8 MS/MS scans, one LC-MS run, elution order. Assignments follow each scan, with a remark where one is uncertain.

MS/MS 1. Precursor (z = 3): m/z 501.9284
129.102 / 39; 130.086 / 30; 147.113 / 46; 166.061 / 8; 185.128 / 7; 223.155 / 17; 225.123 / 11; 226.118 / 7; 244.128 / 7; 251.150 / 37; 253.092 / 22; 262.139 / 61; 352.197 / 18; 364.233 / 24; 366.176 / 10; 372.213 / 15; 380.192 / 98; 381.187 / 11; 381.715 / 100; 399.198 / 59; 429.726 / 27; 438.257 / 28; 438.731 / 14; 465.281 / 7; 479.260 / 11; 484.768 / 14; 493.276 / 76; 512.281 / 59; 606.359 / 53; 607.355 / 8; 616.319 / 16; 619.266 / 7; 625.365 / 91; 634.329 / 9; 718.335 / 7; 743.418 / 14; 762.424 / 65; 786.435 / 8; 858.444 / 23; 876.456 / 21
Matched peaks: y1-H2O 129.102, y1-NH3 130.086, y1 147.113, y2-H2O 244.128, y2 262.139, b3-NH3 366.176, y7-H2O²⁺ 429.726, y7²⁺ 438.731, y7-H2O 858.444, y7 876.456
Leading candidate: ERPMISEEIRDK as its M+1 isotope
Confidence: very weak, 15%
Competing matches: ISM[+15.9949]EQLPDDVAK[+14.0157]K (very weak, 10%); ISM[+15.9949]EQLPD[+14.0157]DVAKK (very weak, 5%); ISM[+15.9949]EQLPDD[+14.0157]VAKK (very weak, 5%)
Precursor neutral mass: 1502.763 Da (M+1 peak)

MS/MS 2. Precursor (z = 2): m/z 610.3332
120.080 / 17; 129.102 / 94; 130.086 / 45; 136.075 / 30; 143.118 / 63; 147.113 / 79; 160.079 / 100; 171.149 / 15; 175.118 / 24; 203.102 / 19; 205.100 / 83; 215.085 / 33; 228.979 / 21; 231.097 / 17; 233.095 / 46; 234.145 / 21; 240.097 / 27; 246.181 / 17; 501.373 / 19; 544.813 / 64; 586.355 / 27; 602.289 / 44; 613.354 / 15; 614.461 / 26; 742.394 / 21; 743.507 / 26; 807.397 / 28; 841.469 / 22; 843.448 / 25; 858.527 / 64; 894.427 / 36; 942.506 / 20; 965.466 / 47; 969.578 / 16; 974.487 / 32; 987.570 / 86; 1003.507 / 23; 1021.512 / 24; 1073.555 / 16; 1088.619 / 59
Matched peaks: y1-H2O 129.102, y1-NH3 130.086, y1 147.113, internal TE-CO 203.102, a2 205.100, b2-H2O 215.085, internal TE 231.097, b2 233.095, y2 246.181, y4 501.373, y9²⁺ 544.813, y5 614.461, y6 743.507, y7 858.527, b8 974.487, y8 987.570, b9 1073.555, y9 1088.619
Leading candidate: MTEDELK[+14.0157]LVK
Confidence: strong, 90%
Competing matches: nothing close
Theoretical neutral mass: 1218.6530 Da | Explained intensity: 55% | Precursor neutral mass: 1218.652 Da | Residues whose order the peaks leave open: K7-L8

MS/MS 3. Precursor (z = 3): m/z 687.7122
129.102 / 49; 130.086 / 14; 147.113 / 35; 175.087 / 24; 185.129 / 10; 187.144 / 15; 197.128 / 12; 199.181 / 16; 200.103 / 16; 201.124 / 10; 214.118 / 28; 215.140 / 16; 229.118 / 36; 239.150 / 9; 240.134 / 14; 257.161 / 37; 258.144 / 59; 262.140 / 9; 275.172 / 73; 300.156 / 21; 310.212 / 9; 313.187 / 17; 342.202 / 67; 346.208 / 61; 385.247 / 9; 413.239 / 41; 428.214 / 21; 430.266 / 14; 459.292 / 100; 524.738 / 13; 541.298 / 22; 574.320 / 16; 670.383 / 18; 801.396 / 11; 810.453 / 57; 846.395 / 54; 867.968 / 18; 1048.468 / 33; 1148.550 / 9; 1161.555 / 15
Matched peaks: y1-H2O 129.102, y1-NH3 130.086, y1 147.113, b3 214.118, y14²⁺ 810.453, y15²⁺ 867.968
Leading candidate: GGVIDPNGLSYSK[+14.0157]LEEVK[+14.0157]K
Confidence: very weak, 15%
Competing matches: GGVIDPNGLSYSKLE[+14.0157]EVK[+14.0157]K (very weak, 5%); GGVIDPNGLSYSKLEE[+14.0157]VK[+14.0157]K (very weak, 5%); GGVIDPNGLSYSK[+14.0157]LE[+14.0157]EVKK (very weak, 5%)
Positional isomers that this scan does not fully resolve.
Precursor neutral mass: 2060.115 Da

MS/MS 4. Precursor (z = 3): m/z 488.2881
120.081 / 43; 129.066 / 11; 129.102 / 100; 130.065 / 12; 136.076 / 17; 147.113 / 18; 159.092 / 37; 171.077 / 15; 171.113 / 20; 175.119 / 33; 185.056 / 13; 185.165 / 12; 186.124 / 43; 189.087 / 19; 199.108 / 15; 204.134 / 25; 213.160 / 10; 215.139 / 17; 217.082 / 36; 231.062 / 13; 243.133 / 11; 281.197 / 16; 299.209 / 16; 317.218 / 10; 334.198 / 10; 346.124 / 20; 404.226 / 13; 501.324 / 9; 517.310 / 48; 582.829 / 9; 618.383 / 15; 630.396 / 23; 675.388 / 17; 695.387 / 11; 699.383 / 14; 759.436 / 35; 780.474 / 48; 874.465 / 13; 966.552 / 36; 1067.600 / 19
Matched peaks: immonium W 159.092, y1 175.119, b2 186.124, b3-H2O 281.197, b3 299.209, y6²⁺ 334.198, y10²⁺ 582.829, y7 780.474, y8 966.552, y9 1067.600
Leading candidate: GKLPTWLS[-18.0106]PVQVR
Confidence: strong, 85%
Competing matches: nothing close
Theoretical neutral mass: 1461.8456 Da | Explained intensity: 30% | Precursor neutral mass: 1461.842 Da | Residues whose order the peaks leave open: G1-K2, S8-V12

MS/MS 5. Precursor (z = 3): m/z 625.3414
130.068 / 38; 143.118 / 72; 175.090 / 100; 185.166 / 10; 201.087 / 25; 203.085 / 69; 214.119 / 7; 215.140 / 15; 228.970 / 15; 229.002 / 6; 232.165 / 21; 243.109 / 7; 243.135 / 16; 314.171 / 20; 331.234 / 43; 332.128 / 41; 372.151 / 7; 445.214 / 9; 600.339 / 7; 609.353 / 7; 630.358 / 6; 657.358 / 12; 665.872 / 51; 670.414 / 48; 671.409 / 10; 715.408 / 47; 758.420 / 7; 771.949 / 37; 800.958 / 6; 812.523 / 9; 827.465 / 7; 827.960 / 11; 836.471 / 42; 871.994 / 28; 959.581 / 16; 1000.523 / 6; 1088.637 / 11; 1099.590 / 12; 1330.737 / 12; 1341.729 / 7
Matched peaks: a2 175.090, internal AE 201.087, b2 203.085, internal VN 214.119, y2-NH3 215.140, y2 232.165, internal NQ 243.109, internal EL 243.135, internal AEL 314.171, y3 331.234, b3 332.128, internal NQE 372.151, b4 445.214, y10-NH3²⁺ 600.339, y11-NH3²⁺ 657.358, y11²⁺ 665.872, y6 670.414, y12²⁺ 715.408, y13²⁺ 771.949, y7 812.523, y14-H2O²⁺ 827.465, y14-NH3²⁺ 827.960, y14²⁺ 836.471, y15²⁺ 871.994, y9 1088.637, y11 1330.737
Leading candidate: MAELVNQEFK[+14.0157]PLEVK[+14.0157]A
Confidence: strong, 90%
Competing matches: nothing close
Theoretical neutral mass: 1873.0019 Da | Explained intensity: 76% | Precursor neutral mass: 1873.002 Da | Residues whose order the peaks leave open: N6-Q7, E8-F9, P11-E13, K15-A16

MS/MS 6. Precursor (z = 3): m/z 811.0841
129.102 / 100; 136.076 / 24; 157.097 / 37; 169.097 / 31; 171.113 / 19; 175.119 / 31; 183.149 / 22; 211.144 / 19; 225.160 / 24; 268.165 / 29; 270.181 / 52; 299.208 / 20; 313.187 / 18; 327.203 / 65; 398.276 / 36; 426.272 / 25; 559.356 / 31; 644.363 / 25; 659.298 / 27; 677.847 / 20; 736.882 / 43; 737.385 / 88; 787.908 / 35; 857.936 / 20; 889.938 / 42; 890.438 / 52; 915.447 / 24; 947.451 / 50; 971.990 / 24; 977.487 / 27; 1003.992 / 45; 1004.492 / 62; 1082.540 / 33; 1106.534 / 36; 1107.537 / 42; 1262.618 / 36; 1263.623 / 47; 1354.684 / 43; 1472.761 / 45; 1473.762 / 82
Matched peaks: a2 129.102, b2 157.097, y1 175.119, internal PLG 268.165, b3 270.181, a4 299.208, b4 327.203, a5 398.276, b5 426.272, y4 559.356, y13²⁺ 736.882, y8 977.487, y9 1106.534, y9+i 1107.537, y11 1262.618, y11+i 1263.623, y13 1472.761
Leading candidate: GVLGVIDGM[+15.9949]TPLGVESESDIK[+14.0157]ER
Confidence: very weak, 30%
Competing matches: GVLGVIDGM[+15.9949]TPLGVESESDIKE[+14.0157]R (very weak, 10%)
Positional isomers that this scan does not fully resolve.
Precursor neutral mass: 2430.230 Da

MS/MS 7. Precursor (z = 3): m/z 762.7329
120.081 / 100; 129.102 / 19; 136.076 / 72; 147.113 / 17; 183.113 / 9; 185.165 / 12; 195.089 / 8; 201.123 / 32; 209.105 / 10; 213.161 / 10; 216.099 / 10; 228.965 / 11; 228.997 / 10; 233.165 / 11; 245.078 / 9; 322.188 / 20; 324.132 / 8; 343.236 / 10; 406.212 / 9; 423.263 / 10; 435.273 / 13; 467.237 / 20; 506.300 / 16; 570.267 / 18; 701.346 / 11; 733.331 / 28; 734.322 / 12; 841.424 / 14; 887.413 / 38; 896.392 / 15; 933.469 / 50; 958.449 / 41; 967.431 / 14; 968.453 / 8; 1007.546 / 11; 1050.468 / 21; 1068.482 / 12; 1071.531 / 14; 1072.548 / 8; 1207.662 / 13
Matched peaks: y1-H2O 129.102, immonium Y 136.076, y1 147.113, a2 201.123, y8²⁺ 467.237, y4 506.300, y8 933.469
Leading candidate: EVN[+0.9840]EVLKELANIPQDSPVYK
Confidence: very weak, 30%
Competing matches: EVNEVLKELAN[+0.9840]IPQDSPVYK (very weak, 25%)
Positional isomers that this scan does not fully resolve.
Precursor neutral mass: 2285.177 Da

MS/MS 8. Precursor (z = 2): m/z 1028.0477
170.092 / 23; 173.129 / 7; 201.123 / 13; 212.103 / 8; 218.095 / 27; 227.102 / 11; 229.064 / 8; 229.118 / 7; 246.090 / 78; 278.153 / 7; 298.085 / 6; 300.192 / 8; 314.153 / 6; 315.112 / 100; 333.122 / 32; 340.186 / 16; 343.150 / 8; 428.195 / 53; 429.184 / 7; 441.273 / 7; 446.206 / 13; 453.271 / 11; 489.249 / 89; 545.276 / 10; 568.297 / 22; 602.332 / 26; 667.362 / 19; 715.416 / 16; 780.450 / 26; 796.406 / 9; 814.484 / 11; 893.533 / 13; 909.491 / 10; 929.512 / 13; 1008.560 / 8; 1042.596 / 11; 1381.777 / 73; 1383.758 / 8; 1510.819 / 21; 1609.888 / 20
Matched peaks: internal SI-CO 173.129, internal SI 201.123, internal PN 212.103, a2 218.095, b2-NH3 229.064, internal ID 229.118, b2 246.090, y2 278.153, b3-H2O 315.112, b3 333.122, b4-H2O 428.195, b4-NH3 429.184, internal IIDV 441.273, b4 446.206, y4 489.249, y5 602.332, y6 715.416, y7 814.484, y8 929.512, y9 1042.596, y14 1609.888
Leading candidate: NMSIAE[+14.0157]PE[+14.0157]IIDVLLPNMK
Confidence: strong, 85%
Competing matches: nothing close
Theoretical neutral mass: 2054.0792 Da | Explained intensity: 64% | Precursor neutral mass: 2054.081 Da | Residues whose order the peaks leave open: N1-M2, A5-I9, P15-N16, M17-K18

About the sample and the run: Sample details: organism: Metallosphaera javensis; material: whole cells; treatment: none (host monoculture). Proteolysis: trypsin. The mass spectrometer used was Orbitrap Exploris 480, with HCD as the fragmentation method.